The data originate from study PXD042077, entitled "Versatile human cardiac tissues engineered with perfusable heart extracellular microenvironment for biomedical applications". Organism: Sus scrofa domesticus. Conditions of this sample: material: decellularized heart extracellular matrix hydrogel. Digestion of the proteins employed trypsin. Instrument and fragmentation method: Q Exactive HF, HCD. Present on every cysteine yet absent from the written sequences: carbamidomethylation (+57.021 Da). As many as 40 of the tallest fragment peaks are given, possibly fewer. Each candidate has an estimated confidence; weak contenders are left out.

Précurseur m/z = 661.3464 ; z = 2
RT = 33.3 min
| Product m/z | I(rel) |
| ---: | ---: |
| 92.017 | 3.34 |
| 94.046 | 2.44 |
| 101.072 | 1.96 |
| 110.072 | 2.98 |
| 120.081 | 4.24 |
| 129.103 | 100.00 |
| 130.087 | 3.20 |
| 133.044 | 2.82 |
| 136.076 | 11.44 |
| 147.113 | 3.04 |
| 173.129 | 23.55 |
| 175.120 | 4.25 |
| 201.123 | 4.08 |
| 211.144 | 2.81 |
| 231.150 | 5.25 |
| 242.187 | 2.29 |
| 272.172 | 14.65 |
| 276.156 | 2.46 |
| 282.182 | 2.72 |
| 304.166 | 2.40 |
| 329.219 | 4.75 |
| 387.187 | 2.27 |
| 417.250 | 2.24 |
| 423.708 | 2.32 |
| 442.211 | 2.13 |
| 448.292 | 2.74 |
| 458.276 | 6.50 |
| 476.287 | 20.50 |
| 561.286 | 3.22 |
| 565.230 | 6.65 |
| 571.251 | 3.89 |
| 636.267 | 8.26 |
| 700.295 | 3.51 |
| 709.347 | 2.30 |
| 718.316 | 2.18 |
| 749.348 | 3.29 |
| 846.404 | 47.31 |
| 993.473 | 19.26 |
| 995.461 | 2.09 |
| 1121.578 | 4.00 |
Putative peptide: SLKFPLACEEK
Assignment confidence: confident
Modified residues: only the fixed ones
Elemental formula: C59H96N14O18S
Error: +2.6 ppm
Share of listed intensity explained: 84%
Backbone bonds with an ion: 8 of 10
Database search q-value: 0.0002
Stretches of unproven order: S1-L2, C8-E9
Fragment ions: y1-H2O 129.103 | y7 846.404 | a2 173.129 | b4 476.287 | y8 993.473 | y5 636.267 | y4 565.230 | b4-H2O 458.276 | b3 329.219 | imm(F) 120.081 | b2 201.123 | y9 1121.578 | int PLACE 571.251 | int PLACEE 700.295 | y6 749.348 | y9++ 561.286 | y1-NH3 130.087 | y1 147.113 | imm(C(cam)) 133.044 | int PL 211.144 | a4 448.292 | int PLA 282.182 | y2 276.156 | y7++ 423.708 | int LK 242.187 | y3-H2O 387.187 | int PLAC 442.211